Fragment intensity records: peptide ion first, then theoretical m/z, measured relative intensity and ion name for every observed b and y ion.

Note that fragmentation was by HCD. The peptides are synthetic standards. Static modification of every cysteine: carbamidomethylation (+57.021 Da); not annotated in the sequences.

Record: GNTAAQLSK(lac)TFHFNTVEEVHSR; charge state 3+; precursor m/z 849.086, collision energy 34
172.072 448 b2
175.119 294 y1
262.151 197 y2
273.119 511 b3
344.156 127 b4
399.210 306 y3
415.194 128 b5
498.278 340 y4
543.252 37 b6
596.304 23 b11^2
627.321 280 y5
656.336 40 b7
677.829 278 y11^2
738.367 28 b13^2
751.363 91 y12^2
756.363 420 y6
801.887 215 y13^2
855.432 267 y7
901.945 248 y14^2
945.461 682 y15^2
956.480 308 y8
1002.003 575 y16^2
1044.532 30 b10
1066.032 242 y17^2
1070.522 732 y9
1101.551 503 y18^2
1137.069 117 y19^2
1187.593 82 y20^2
1217.591 999 y10
1328.659 57 b12
1354.650 620 y11
1501.718 291 y12
1602.766 264 y13
1802.882 51 y14
1889.914 83 y15

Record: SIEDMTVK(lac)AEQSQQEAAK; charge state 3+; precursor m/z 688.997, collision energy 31
145.097 16 y3^2
147.113 999 y1
201.123 945 b2
218.150 417 y2
289.187 181 y3
330.166 477 b3
418.230 380 y4
445.193 491 b4
524.255 36 b9^2
545.262 63 y10^2
546.288 579 y5
645.320 115 y11^2
694.854 97 y12^2
760.351 78 b13^2
761.379 556 y7
776.349 48 b7
824.380 155 b14^2
889.437 139 y8
932.933 105 y16^2
976.466 268 b8
1018.480 259 y9
1089.517 536 y10
1388.702 55 y12

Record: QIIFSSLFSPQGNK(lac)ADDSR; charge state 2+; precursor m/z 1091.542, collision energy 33
175.119 245 y1
242.150 601 b2
262.151 850 y2
355.234 196 b3
377.178 175 y3
492.205 120 y4
563.242 112 y5
676.366 404 b6
763.358 100 y6
934.422 188 y8
1159.534 999 y10
1246.566 805 y11
1393.634 597 y12
1506.718 165 y13
1593.750 138 y14
1680.782 251 y15
1827.851 177 y16

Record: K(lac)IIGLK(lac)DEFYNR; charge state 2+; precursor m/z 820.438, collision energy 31
175.119 999 y1
289.162 49 y2
314.207 903 b2
427.292 67 b3
452.225 785 y3
484.313 132 b4
578.785 86 y8^2
599.294 408 y4
663.838 26 y10^2
676.361 64 b10^2
728.336 477 y5
733.382 133 b11^2
843.363 356 y6
1041.583 19 b8
1043.479 441 y7
1156.563 274 y8
1213.585 507 y9
1326.669 601 y10
1439.753 91 y11

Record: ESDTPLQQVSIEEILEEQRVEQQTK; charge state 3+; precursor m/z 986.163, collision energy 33
147.113 299 y1
217.082 288 b2
332.109 168 b3
433.157 155 b4
879.947 244 y14^2
936.489 341 y15^2
980.005 999 y16^2
1016.548 190 y8
1029.539 739 y17^2
1093.569 311 y18^2
1157.598 359 y19^2
1214.140 190 y20^2
1262.666 595 y21^2
1274.634 298 y10
1387.718 559 y11

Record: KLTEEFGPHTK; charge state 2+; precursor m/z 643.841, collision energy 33
147.113 188 y1
242.186 175 b2
248.160 281 y2
343.234 66 b3
385.219 57 y3
482.272 142 y4
539.294 106 y5
570.788 80 b10^2
579.793 70 y10^2
686.362 265 y6
748.388 55 b6
805.409 71 b7
815.405 246 y7
902.462 73 b8
944.447 203 y8
1039.521 86 b9
1045.495 999 y9
1140.568 124 b10
1158.579 454 y10

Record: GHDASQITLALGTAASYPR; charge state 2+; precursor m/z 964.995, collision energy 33
175.119 81 y1
195.088 619 b2
272.172 137 y2
310.115 628 b3
381.152 342 b4
435.235 39 y3
468.184 175 b5
522.267 69 y4
554.293 18 b11^2
593.304 67 y5
596.242 341 b6
664.341 96 y6
709.326 252 b7
765.389 88 y7
810.374 87 b8
822.410 439 y8
923.458 76 b9
935.495 399 y9
936.484 133 y18^2
994.495 123 b10
1006.532 636 y10
1107.579 64 b11
1119.616 400 y11
1220.663 999 y12
1333.747 477 y13
1461.806 227 y14
1548.838 320 y15
1619.875 187 y16
1734.902 260 y17